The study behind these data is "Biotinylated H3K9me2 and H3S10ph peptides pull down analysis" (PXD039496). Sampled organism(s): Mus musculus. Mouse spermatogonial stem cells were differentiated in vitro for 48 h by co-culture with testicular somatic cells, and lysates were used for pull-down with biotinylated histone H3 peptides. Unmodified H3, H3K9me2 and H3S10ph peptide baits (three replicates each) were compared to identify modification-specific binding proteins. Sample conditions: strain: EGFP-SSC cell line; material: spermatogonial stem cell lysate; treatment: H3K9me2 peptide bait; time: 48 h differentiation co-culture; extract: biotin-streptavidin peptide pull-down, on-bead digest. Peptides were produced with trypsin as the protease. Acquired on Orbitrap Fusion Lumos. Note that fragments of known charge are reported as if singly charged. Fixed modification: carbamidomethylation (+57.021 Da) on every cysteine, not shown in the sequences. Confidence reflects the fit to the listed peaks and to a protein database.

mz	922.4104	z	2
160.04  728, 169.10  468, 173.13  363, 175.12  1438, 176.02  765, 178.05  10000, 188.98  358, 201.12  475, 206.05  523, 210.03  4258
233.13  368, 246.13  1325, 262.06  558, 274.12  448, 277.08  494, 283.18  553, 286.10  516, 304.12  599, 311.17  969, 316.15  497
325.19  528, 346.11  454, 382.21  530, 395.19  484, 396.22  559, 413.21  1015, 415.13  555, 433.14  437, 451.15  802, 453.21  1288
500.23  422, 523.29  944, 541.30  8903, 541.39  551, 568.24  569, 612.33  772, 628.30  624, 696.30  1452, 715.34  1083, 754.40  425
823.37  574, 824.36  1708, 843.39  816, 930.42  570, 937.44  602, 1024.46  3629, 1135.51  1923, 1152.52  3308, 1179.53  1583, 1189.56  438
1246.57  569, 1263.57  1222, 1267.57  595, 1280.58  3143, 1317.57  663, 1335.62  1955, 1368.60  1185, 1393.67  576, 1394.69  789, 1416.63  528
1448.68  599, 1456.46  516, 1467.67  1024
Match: SSEM[+15.9949]LQQSLQQDYDR
Estimated confidence: 99%
Mods: oxidation on M4; Molecular formula: C74H118N22O31S; Theoretical neutral mass: 1842.8054 Da; Mass error: +0.5 ppm; Species: Mus musculus; Measured neutral mass: 1842.806 Da; Stretches of unproven order: S1-E3, Y13-D14
Annotated peaks: 175.12 y1, 286.10 b3-H2O, 304.12 b3, 433.14 b4-H2O, 451.15 b4, 453.21 y3, 500.23 b5-CH4SO, 568.24 y4, 628.30 b6-CH4SO, 696.30 y5, 824.36 y6, 937.44 y7, 1024.46 y8, 1135.51 y9-NH3, 1152.52 y9, 1263.57 y10-NH3, 1280.58 y10, 1393.67 y11